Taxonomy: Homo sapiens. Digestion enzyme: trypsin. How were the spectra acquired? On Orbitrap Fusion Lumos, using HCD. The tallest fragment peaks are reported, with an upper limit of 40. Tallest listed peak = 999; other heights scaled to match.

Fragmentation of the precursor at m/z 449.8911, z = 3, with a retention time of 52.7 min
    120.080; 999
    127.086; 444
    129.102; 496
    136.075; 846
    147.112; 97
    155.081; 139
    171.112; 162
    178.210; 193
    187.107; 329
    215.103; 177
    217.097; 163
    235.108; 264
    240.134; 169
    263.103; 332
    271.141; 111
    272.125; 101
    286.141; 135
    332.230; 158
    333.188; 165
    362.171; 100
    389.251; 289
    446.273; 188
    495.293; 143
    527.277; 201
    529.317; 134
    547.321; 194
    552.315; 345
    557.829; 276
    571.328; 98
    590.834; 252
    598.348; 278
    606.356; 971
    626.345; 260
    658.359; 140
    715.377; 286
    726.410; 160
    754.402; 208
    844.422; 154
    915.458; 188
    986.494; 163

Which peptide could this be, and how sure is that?
FDVAAEYYK(gg)K [0.99]

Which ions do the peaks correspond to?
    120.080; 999 [imm. F]
    127.086; 444 [?]
    129.102; 496 [y1-H2O]
    136.075; 846 [imm. Y]
    147.112; 97 [y1]
    155.081; 139 [?]
    171.112; 162 [?]
    178.210; 193 [?]
    187.107; 329 [?]
    215.103; 177 [?]
    217.097; 163 [?]
    235.108; 264 [a2]
    240.134; 169 [?]
    263.103; 332 [b2]
    271.141; 111 [?]
    272.125; 101 [int. AAE]
    286.141; 135 [int. DVA]
    332.230; 158 [?]
    333.188; 165 [?]
    362.171; 100 [b3]
    389.251; 289 [y2]
    446.273; 188 [?]
    495.293; 143 [?]
    527.277; 201 [?]
    529.317; 134 [?]
    547.321; 194 [?]
    552.315; 345 [y3]
    557.829; 276 [?]
    571.328; 98 [?]
    590.834; 252 [?]
    598.348; 278 [?]
    606.356; 971 [?]
    626.345; 260 [?]
    658.359; 140 [?]
    715.377; 286 [y4]
    726.410; 160 [?]
    754.402; 208 [?]
    844.422; 154 [y5]
    915.458; 188 [y6]
    986.494; 163 [y7]